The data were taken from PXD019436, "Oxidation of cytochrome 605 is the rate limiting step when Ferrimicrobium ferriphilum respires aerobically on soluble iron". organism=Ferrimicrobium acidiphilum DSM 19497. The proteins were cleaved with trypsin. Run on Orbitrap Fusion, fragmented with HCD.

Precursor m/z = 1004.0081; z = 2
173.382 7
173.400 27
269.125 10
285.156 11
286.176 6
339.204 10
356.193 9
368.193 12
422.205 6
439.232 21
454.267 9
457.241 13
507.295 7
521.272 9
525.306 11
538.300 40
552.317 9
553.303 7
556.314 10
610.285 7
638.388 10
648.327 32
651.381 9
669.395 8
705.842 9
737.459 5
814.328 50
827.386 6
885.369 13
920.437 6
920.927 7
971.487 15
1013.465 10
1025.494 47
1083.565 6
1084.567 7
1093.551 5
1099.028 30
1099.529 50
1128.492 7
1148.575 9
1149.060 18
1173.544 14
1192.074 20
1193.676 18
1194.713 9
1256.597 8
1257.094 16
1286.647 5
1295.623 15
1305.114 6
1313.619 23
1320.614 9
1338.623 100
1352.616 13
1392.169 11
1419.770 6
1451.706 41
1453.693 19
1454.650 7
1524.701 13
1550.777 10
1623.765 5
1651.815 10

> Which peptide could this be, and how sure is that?
AVNATVLPLDKAPEGYSDF (0.99)

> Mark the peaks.
b(3) 285.156, b(4) 356.193, b(5)-H2O 439.232, int. PLDK 454.267, b(5) 457.241, int. PLDKA 525.306, b(6)-H2O 538.300, b(6) 556.314, b(7)-H2O 651.381, b(7) 669.395, y(7) 814.328, y(8) 885.369, y(9) 1013.465, y(10) 1128.492, y(12)-H2O 1320.614, y(12) 1338.623, y(13) 1451.706, y(14) 1550.777, y(15) 1651.815

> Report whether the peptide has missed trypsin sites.
No cut occurred after K11, so the count is 1.

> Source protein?
Glutathione-independent formaldehyde dehydrogenase (fdhA, A0A0D8FW21), residues 369 to 387.

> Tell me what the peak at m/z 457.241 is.
The peak at m/z 457.241 comes from b(5), that is, the first 5 residues (AVNAT), charge 1+.

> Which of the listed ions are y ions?
y7, y8, y9, y10, y12, y13, y14 and y15.